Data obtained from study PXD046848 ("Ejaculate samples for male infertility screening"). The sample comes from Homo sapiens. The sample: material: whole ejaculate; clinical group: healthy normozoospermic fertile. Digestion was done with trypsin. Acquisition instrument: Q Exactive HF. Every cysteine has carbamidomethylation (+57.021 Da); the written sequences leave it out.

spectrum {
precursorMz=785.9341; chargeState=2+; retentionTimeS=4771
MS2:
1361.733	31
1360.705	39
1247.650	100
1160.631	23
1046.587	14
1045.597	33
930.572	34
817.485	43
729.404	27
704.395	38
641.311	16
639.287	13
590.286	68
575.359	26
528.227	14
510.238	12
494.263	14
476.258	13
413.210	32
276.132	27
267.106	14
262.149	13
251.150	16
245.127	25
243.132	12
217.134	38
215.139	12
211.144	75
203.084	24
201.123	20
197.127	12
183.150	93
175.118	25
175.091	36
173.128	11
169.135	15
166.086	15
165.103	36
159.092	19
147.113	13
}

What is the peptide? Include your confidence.
LPLSDDLLESLLSR
ID confidence: 0.99

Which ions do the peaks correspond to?
y11 1247.650; a2 183.150; b2 211.144; y7 817.485; y12 1360.705; y6 704.395; y8 930.572; y9 1045.597; y13 2+ 729.404; y5 575.359; y1 175.118; y2-NH3 245.127; y10 1160.631; int LS 201.123; b6 641.311; int PLSDD 528.227; y2 262.149; int LE-CO 215.139; int LE 243.132; int LS-CO 173.128

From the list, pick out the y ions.
y1, y2, y5, y6, y7, y8, y9, y10, y11, y12 and y13.